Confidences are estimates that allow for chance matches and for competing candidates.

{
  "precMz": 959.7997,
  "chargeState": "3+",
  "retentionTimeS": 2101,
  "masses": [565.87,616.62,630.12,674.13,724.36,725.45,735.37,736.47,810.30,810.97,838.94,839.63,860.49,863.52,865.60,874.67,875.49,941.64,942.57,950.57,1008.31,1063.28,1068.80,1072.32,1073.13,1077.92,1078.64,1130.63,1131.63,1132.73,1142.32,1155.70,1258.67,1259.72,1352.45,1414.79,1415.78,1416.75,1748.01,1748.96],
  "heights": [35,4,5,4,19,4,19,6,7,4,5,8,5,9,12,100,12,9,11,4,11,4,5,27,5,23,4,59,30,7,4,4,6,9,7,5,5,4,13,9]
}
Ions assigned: 735.37 -> y7, 863.52 -> y8, 1130.63 -> y11, 565.87 -> y11++, 1258.67 -> y13, 630.12 -> y13++, 1077.92 -> y23++, 724.36 -> b7, 1259.72 -> b13, 674.13 -> b14++, 838.94 -> b18++, 1748.01 -> b19, 874.67 -> b19++, 1008.31 -> b22++, 1072.32 -> b23++, 1068.80 -> y23-H2O++, 1415.78 -> b15-H2O, 865.60 -> b19-H2O++, 942.57 -> b21-H2O++, 1063.28 -> b23-H2O++, 725.45 -> b7 M+1, 736.47 -> y7 M+1, 1131.63 -> y11 M+1, 1748.96 -> b19 M+1
Proposed sequence: RGPVGEQPPGGQVSSGEGAPGLQGPEGGYR
Confidence in the match: very likely
Elemental formula: C121H189N39O43
Calculated monoisotopic mass: 2876.3801 Da
Precursor mass error: -1.0 ppm
Intensity explained: 82%
Bonds covered: 8 of 29
Precursor neutral mass: 2876.377 Da
Residues whose order the peaks leave open: R1-Q7, P8-V13, S15-E17, P20-L22, G24-R30

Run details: Experimental condition: run type: fraction series; organism: Methanosaeta and Candidatus Velamenicoccus archaeovorus (enrichment culture); material: cells; medium: methanogenic medium with limonene as carbon source; fraction: gel slice 10. The peptides result from digestion with trypsin. Acquisition: CID on LTQ Orbitrap Velos. Fragment m/z values are accurate only to about 0.5.